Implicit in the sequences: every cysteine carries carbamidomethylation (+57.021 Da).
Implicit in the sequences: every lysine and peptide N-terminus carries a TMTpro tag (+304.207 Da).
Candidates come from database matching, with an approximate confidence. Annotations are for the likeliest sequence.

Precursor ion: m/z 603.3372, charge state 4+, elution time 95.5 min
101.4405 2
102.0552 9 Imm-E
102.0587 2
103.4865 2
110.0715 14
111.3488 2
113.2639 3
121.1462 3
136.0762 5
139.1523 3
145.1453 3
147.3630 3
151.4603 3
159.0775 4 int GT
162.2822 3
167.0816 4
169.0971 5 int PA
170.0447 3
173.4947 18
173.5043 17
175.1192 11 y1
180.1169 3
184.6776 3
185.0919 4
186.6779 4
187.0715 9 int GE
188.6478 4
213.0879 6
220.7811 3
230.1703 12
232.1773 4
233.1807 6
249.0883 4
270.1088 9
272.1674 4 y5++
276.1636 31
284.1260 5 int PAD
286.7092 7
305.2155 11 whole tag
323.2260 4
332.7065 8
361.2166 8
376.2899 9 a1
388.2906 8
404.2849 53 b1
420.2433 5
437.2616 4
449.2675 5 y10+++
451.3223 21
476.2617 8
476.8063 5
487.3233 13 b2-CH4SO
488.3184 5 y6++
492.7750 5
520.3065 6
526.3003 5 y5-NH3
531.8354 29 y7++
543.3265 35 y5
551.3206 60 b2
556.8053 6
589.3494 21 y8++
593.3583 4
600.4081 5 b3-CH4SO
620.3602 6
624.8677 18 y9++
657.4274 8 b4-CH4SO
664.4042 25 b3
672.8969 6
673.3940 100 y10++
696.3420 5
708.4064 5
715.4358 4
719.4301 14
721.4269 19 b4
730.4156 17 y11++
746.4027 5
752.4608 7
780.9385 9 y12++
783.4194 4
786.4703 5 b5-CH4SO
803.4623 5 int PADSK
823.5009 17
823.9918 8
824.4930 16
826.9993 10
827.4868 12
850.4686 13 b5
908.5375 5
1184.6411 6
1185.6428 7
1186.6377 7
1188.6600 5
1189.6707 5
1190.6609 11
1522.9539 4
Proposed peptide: VM(ox)LGETNPADSKPGTIR
Conf.: near certain
Modified residues: oxidation on M2 | Elemental formula: C91[13C]14H178N24[15N]4O33S | Mass error: +0.6 ppm | Backbone bonds with an ion: 13 of 16

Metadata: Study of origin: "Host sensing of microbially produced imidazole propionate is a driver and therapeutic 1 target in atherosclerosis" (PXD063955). The sample material stems from Mus musculus. Digestion protease: trypsin. Acquisition: HCD on Orbitrap Fusion.